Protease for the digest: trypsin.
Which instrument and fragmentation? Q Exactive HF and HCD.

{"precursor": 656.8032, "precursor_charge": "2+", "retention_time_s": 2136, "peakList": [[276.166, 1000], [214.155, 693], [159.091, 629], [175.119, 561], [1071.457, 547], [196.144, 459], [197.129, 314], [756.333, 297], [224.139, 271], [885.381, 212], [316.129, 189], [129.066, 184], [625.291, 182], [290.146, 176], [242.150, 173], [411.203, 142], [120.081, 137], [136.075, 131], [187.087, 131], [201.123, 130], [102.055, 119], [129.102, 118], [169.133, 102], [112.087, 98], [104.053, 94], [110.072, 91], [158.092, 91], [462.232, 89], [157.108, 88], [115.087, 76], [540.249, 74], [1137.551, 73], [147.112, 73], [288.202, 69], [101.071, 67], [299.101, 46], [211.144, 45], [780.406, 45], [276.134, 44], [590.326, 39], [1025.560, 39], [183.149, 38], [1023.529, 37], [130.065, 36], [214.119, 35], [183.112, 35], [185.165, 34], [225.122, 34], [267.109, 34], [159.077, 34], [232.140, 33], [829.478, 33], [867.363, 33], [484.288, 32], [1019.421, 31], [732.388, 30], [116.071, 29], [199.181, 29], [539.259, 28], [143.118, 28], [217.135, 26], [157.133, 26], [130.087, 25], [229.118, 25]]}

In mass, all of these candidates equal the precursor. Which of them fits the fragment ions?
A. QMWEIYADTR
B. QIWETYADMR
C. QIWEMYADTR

Result: C, QIWEMYADTR.

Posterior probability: 99%
Fragment assignments: 175.12 [y1], 276.17 [y2], 462.23 [y4], 625.29 [y5], 756.33 [y6], 885.38 [y7], 1071.46 [y8], 242.15 [b2], 157.11 [y1-H2O], 158.09 [y1-NH3], 867.36 [y7-H2O], 224.14 [b2-H2O], 225.12 [b2-NH3], 411.20 [b3-NH3], 539.26 [b4-H2O], 540.25 [b4-NH3], 1019.42 [b8-H2O], 101.07 [a1], 214.16 [a2], 316.13 [int(WE)], 102.06 [E immonium], 104.05 [M immonium], 112.09 [R-NH3 immonium], 136.08 [Y immonium], 159.09 [W immonium]